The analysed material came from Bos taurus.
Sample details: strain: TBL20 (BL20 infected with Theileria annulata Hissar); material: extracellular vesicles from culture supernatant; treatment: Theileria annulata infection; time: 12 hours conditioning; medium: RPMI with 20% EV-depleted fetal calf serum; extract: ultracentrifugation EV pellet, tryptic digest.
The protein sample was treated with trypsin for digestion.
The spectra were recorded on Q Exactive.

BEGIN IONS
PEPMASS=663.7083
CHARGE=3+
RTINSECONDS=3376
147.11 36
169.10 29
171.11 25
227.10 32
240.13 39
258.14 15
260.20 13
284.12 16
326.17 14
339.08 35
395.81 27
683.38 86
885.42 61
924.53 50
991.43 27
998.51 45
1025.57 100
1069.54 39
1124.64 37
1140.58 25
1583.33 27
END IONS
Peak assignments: 147.11: y1, 683.38: y6, 924.53: y9, 1025.57: y10, 1124.64: y11, 171.11: b2, 227.10: int PE, 240.13: int VTG-H2O, 258.14: int VTG, 284.12: int GPE, 326.17: int PEV
Best match: LGLGPEVAQVTGALPRPEGK
Assignment confidence: 0.90
Modifications: none
Calculated mass: 1988.1055 Da
Intensity explained: 58%
Bonds covered: 6 of 19
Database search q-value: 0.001
Residues the ladder does not order: L1-G2, L3-Q9, G12-L14, P15-G19